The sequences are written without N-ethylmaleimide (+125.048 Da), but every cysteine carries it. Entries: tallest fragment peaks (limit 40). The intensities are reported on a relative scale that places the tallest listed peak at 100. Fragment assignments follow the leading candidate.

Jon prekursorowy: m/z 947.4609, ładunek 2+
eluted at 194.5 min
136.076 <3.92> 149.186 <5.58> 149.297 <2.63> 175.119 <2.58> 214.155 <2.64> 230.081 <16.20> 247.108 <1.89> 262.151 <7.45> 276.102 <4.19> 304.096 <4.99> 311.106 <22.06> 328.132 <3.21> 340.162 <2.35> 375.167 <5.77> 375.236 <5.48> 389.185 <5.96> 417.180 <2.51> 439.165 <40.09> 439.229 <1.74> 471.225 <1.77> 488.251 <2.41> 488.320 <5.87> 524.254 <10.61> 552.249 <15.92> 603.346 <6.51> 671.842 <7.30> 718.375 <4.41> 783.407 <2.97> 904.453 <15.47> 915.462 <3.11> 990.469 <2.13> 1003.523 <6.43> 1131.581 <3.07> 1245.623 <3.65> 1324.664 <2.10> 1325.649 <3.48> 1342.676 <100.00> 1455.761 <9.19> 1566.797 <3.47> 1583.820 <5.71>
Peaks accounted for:
mz,ion
136.08,Imm-Y
175.12,y1
247.11,b2-64
262.15,y2
276.10,int M(ox)Q
311.11,b2
340.16,int PNQ
375.17,b3-64
375.24,y3
389.19,int M(ox)QL
439.17,b3
439.23,int PNQV
488.25,b4-64
488.32,y4
524.25,a4
552.25,b4
603.35,y5
671.84,y11^2
718.38,y6
783.41,y13-18^2
904.45,y7
915.46,precursor-64^2
990.47,b8
1003.52,y8
1131.58,y9
1245.62,y10
1324.66,y11-18
1325.65,y11-17
1342.68,y11
1455.76,y12
1566.80,y13-17
1583.82,y13
Proposed sequence: YM(ox)QLPNQVWDDIISR (0.99)
Elemental formula: C84H128N22O26S; Share of listed intensity explained: 89%; Backbone bonds with an ion: 13 of 14; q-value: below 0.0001; Protein: Exportin-1 (emb, Q9TVM2); Protein positions: 649-663; Organism: Drosophila melanogaster; Observed mass: 1892.907 Da

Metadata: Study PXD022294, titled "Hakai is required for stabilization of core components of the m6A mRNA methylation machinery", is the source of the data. Sample origin: Drosophila melanogaster. Experimental condition: strain: S2R+; material: cells; genotype: control knockdown (lacZ dsRNA). Proteins were subjected to digestion with trypsin. Mass spectrometer: Q Exactive Plus. Fragmentation method: HCD.